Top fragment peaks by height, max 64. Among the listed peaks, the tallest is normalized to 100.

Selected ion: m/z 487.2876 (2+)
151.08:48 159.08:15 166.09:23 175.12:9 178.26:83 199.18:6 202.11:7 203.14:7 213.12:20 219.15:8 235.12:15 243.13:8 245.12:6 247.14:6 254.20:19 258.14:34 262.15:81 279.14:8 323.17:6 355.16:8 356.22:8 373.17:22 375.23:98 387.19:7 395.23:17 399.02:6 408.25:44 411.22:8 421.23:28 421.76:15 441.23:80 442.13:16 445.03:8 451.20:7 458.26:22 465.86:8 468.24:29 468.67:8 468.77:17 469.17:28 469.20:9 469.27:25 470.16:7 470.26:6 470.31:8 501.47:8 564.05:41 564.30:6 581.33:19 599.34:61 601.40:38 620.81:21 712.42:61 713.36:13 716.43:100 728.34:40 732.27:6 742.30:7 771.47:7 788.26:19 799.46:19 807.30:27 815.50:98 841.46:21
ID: SAVDILLSR
Confidence: 99%
Precursor mass error: +0.3 ppm; Matched intensity: 48%; Protein: Krueppel-like factor 7 (KLF7, O75840); Location: 93-101; Precursor neutral mass: 972.561 Da; Stretches of unproven order: S1-A2
Assignments:
175.12  y1
262.15  y2
375.23  y3
601.40  y5
716.43  y6
815.50  y7
408.25  y7^2
159.08  b2
258.14  b3
373.17  b4
599.34  b6
712.42  b7
799.46  b8
245.12  y2-17
470.31  y4-18
355.16  b4-18
468.24  b5-18
581.33  b6-18

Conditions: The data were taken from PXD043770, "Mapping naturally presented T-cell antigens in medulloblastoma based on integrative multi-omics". The sample material stems from Homo sapiens. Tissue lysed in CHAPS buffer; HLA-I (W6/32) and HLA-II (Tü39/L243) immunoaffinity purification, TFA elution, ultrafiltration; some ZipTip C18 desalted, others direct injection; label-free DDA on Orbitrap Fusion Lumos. Conditions of this sample: material: brain tumor tissue; clinical group: medulloblastoma; extract: HLA class I immunoprecipitation (W6/32). Peptides analyzed as is, no protease digest. MS/MS on Orbitrap Fusion Lumos, fragmentation by CID.